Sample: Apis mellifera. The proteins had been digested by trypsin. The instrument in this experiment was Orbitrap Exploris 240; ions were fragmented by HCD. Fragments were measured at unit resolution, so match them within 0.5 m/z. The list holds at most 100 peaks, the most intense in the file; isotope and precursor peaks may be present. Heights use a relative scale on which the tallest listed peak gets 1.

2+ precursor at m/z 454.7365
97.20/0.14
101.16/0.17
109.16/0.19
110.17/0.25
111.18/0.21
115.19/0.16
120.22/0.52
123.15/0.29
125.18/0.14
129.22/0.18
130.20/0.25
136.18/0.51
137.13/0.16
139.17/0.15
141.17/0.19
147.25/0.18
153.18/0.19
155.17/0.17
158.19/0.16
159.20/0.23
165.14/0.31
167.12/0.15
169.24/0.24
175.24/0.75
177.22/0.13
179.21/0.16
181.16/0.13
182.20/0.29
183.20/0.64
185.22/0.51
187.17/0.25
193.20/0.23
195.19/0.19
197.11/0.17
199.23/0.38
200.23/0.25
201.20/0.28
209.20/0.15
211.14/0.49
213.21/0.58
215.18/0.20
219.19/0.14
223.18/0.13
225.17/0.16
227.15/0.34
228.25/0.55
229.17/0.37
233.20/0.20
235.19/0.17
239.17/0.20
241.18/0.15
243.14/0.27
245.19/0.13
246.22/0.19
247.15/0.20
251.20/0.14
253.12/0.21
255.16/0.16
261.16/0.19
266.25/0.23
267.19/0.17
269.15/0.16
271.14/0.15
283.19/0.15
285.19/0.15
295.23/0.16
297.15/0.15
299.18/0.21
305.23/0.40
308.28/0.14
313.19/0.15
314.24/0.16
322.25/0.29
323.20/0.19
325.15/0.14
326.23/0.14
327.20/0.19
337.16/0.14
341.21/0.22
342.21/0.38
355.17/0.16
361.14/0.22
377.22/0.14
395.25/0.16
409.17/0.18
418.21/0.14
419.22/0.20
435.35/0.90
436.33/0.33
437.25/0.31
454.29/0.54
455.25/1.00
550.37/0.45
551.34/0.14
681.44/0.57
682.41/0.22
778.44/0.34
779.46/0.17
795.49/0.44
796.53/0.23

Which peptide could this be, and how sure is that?
LNMDLFR (near certain)

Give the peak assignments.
{"435.35": "y_3", "175.24": "y_1", "681.44": "y_5", "228.25": "b_2", "120.22": "immonium F", "550.37": "y_4", "795.49": "y_6", "342.21": "b_3-NH3", "436.33": "y_3 iso1", "322.25": "y_2", "796.53": "y_6 iso1", "682.41": "y_5 iso1", "341.21": "b_3-H2O", "158.19": "y_1-NH3", "551.34": "y_4 iso1"}

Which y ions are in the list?
y1, y2, y3, y4, y5 and y6.

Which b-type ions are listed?
b2.

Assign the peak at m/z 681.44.
The identity of the m/z 681.44 peak is y_5: the last 5 residues (MDLFR), charge 1+.

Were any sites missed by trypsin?
Count: 0.